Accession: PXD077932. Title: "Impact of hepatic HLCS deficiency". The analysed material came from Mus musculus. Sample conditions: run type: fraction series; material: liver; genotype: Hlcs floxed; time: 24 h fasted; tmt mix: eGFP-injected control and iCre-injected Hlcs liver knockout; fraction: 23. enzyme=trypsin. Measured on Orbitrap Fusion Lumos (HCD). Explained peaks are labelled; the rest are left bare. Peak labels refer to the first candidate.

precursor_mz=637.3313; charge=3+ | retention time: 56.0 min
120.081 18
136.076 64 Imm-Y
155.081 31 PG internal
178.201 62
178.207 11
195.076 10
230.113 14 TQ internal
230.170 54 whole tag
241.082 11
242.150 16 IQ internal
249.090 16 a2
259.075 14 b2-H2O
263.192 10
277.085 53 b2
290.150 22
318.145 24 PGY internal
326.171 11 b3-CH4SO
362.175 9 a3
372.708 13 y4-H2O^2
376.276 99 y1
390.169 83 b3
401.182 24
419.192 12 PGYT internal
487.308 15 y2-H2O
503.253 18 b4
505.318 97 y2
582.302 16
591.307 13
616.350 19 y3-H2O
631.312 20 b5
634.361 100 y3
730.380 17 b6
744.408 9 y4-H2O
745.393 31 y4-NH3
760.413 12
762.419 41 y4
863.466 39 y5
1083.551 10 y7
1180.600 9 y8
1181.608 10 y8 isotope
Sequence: M[+15.9949]EIIQVPGYTQEEK[+229.1629]
Confidence in the match: 99%
Mods: oxidation on M1 and a TMT 6/10/11-plex tag on K14; Elemental formula: C81[13C]4H137N18[15N]O28S; Precursor mass error: +0.8 ppm; Bonds covered: 11 of 13; Neutral mass: 1908.972 Da